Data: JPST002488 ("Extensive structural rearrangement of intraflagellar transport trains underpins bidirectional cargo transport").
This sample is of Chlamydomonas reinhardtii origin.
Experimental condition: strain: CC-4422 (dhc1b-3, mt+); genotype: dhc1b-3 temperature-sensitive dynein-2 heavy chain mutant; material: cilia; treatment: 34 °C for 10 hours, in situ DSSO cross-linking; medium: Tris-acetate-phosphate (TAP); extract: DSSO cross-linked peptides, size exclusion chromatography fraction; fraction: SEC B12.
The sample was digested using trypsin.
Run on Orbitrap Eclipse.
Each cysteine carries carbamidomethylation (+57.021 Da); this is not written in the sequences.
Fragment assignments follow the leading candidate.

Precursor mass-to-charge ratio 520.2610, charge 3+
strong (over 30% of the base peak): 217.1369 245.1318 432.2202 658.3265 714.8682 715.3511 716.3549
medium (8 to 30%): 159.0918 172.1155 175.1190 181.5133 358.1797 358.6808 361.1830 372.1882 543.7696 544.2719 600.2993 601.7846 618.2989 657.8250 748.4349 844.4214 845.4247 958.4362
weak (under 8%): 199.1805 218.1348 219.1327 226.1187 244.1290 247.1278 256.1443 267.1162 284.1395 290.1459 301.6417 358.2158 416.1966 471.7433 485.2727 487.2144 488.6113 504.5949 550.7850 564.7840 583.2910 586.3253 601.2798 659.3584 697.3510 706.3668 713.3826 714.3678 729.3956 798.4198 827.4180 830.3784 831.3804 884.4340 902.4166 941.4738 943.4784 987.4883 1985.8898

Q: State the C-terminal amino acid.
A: Arginine [R].

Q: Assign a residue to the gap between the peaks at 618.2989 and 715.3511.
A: It works out to 97.0522, which fits proline (P) (residue mass 97.0528).

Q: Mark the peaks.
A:
  217.14 a_2
  432.22 y_4
  245.13 b_2
  715.35 y_6
  361.18 y_3
  159.09 immonium W
  657.83 y_12(2+)
  618.30 y_5
  358.18 y_6(2+)
  175.12 y_1
  958.44 y_9
  844.42 b_8
  372.19 int DKGA
  543.77 y_10(2+)
  714.37 y_13(2+)
  244.13 int DK
  256.14 int PW-28
  284.14 int PW
  729.40 b_7
  601.28 y_11(2+)
  358.22 b_3
  941.47 b_9
  830.38 y_7
  290.15 y_2

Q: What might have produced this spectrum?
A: MLLDKGADPWAADR
Confidence: almost certain

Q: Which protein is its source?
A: RING-type domain-containing protein (CHLRE_07g350900v5, A0A2K3DLA8), residues 127 to 140.